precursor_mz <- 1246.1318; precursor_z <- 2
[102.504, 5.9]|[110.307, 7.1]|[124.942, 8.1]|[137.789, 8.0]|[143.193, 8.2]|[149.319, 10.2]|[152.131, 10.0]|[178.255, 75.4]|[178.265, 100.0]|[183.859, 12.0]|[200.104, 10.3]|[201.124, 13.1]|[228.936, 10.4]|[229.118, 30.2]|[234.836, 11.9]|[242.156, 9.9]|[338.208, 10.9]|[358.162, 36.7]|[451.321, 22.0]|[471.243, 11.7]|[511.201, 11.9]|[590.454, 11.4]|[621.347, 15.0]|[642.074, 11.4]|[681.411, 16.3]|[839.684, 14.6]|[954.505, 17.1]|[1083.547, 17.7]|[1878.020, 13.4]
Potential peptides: {"VEEILAQADYLYESGETEK[+304.2071]": "90%"}
PTMs: a TMTpro tag on K19
Calculated mass: 2490.2338 Da
Mass error: +6.1 ppm
Explained intensity: 30%
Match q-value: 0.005
Source protein: Regulator of microtubule dynamics protein 1 (Rmdn1, Q9DCV4)
Residues: 78-96
Fragment assignments:
* 201.124 = a2
* 229.118 = b2
* 358.162 = b3
* 451.321 = y1
* 471.243 = b4
* 681.411 = y3
* 954.505 = y6
* 1083.547 = y7

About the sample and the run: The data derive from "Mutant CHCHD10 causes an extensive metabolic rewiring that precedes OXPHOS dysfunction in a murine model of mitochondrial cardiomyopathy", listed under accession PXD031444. Sample species: Mus musculus. Sample conditions: material: heart. The peptides come from proteins digested with trypsin. Mass spectrometer: Orbitrap Fusion Lumos. Fragmentation method: HCD.